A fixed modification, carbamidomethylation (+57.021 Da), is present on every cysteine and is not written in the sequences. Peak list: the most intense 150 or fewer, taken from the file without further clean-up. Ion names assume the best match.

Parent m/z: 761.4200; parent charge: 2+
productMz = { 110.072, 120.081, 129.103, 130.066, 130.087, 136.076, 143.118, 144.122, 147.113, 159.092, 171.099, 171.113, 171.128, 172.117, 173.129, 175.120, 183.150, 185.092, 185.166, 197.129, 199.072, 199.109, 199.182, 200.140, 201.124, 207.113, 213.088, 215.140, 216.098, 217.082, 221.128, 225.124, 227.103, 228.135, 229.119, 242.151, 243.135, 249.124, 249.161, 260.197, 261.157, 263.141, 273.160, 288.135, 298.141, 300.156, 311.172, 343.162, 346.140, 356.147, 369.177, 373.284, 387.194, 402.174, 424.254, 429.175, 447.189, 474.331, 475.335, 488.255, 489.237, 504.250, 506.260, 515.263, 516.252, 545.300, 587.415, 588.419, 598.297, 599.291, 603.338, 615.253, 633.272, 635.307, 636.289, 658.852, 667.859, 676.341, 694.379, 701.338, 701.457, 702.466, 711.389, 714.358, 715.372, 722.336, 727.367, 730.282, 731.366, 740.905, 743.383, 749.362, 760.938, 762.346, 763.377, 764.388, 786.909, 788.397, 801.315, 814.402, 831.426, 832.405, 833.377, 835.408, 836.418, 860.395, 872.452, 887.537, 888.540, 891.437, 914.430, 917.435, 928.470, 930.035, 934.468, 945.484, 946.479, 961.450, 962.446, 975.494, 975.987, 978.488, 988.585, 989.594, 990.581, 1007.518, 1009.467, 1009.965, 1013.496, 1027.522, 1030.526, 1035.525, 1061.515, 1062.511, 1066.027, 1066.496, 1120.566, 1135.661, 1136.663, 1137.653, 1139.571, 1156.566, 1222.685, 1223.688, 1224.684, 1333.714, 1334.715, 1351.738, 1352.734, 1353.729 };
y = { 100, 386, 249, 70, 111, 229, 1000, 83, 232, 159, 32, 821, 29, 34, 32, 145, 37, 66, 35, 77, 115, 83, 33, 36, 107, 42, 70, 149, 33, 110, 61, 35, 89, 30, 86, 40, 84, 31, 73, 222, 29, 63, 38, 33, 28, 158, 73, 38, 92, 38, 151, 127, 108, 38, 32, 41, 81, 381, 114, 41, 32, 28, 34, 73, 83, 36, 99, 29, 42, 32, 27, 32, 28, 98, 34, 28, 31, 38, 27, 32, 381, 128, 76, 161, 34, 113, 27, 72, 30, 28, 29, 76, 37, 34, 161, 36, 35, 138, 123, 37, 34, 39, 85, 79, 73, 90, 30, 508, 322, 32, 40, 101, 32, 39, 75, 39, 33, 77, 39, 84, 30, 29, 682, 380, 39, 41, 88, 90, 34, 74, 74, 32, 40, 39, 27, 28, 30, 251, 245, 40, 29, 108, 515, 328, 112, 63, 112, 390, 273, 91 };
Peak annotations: 147.113 is y1+ +K, 260.197 is y2+ +L, 373.284 is y3+ +I, 474.331 is y4+ +T, 587.415 is y5+ +I, 701.457 is y6+ +N, 887.537 is y7+ +W, 988.585 is y8+ +T, 1135.661 is y9+ +F, 1222.685 is y10+ +S, 1351.738 is y11+ +E, 171.113 is b2+ +AV, 300.156 is b3+ +E, 387.194 is b4+ +S, 635.307 is b6+ +FT, 129.103 is y1-H2O+, 130.087 is y1-NH3+, 603.338 is y10-NH3++, 1333.714 is y11-H2O+, 1334.715 is y11-NH3+, 667.859 is y11-NH3++, 369.177 is b4-H2O+, 516.252 is b5-H2O+, 143.118 is a2+, 197.129 is IT-H2O internal, 199.072 is ES-H2O internal, 200.140 is NI-CO internal, 201.124 is VE-CO internal, 215.140 is IT internal, 217.082 is ES internal, 221.128 is FT-CO internal, 228.135 is NI internal, 229.119 is VE internal, 249.124 is FT internal, 288.135 is TW internal, 515.263 is TWNI internal, 120.081 is imm. F, 159.092 is imm. W, 144.122 is a2+ isotope, 172.117 is b2+ isotope, 475.335 is y4+ isotope, 588.419 is y5+ isotope, 702.466 is y6+ isotope, 888.540 is y7+ isotope, 989.594 is y8+ isotope, 1136.663 is y9+ isotope, 1223.688 is y10+ isotope, 1224.684 is y10+ 2nd isotope, 1352.734 is y11+ isotope, 1353.729 is y11+ 2nd isotope
Putative peptide: AVESFTWNITILK
ID confidence: 0.99
Monoisotopic mass: 1520.8239 Da
Explained intensity: 65%
Cleavages seen: 11 of 12
Protein match: Inactive phospholipase C-like protein 2 (PLCL2, Q9UPR0)
Protein positions: 1056-1068
Protein's organism: Homo sapiens
Observed mass: 1520.825 Da

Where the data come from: Species: Homo sapiens. The protease here was trypsin. Fragmentation was carried out by HCD.